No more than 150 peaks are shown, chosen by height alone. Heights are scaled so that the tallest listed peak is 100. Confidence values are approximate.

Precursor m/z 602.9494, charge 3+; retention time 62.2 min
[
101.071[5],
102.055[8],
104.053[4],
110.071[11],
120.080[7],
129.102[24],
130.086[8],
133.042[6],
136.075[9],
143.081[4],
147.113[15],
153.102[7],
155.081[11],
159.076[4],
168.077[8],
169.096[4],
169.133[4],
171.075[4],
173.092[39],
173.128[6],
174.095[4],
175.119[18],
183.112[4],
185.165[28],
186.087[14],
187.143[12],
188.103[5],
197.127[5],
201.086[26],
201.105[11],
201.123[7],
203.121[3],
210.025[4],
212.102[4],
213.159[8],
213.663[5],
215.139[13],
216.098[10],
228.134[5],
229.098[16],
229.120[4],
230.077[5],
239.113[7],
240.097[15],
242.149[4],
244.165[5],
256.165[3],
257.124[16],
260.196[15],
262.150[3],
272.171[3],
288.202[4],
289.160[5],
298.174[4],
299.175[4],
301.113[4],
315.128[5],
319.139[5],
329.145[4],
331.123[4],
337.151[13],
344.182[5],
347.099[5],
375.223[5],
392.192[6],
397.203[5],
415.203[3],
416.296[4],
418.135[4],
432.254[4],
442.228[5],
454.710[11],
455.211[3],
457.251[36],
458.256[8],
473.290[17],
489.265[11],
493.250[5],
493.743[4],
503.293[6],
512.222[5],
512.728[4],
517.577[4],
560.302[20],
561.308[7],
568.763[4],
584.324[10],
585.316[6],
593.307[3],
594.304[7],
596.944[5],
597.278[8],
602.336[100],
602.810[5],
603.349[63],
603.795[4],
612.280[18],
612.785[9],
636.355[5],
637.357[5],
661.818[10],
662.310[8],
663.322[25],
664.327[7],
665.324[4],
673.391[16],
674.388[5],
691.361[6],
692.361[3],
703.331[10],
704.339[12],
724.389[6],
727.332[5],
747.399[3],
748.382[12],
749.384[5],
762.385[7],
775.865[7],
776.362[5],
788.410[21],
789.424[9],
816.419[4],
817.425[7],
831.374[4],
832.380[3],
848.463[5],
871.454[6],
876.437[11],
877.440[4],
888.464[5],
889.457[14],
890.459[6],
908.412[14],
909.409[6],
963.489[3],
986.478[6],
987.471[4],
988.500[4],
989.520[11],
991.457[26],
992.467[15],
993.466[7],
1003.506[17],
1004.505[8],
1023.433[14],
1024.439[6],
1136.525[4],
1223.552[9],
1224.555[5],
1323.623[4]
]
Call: QGAPMVSIDC[Carbamidomethyl]GPHPANR (near certain, 99%)
Mods: carbamidomethylation on C10 | Precursor error: -2.1 ppm | Matched intensity: 26% | Bond coverage: 14 of 16 | Residues whose order the peaks leave open: Q1-G2, P14-A15
Annotated peaks:
y4+	457.251
y1+	175.119
y11++	612.280
b3+	257.124
b3-NH3+	240.097
b2+	186.087
y8+	908.412
y9+	1023.433
b4-NH3+	337.151
y7+	748.382
Imm-H	110.071
y8++	454.710
y12++	661.818
y11+	1223.552
y11++ M+1	612.785
y4+ M+1	458.256
parent-NH3+++	597.278
b2-H2O+	168.077
y14++	775.865
b3-H2O+	239.113
y5+	594.304
Imm-C(cam)	133.042
y9+ M+1	1024.439
y6+	691.361
y8+ M+1	909.409
a1+	101.071
y14++ M+1	776.362
y11+ M+1	1224.555
y2+	289.160
parent-H2O+++	596.944
y9++	512.222
y7+ M+1	749.384
y13++	727.332
y14+++	517.577
y16-NH3++	831.374
y10++	568.763
Imm-M	104.053
y9++ M+1	512.728
y10+	1136.525
y8++ M+1	455.211
y6+ M+1	692.361

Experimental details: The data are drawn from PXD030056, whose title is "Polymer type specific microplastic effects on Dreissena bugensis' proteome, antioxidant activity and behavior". The sample was prepared from Dreissena rostriformis bugensis. Proteins were subjected to digestion with trypsin. MS instrument: Q Exactive HF-X.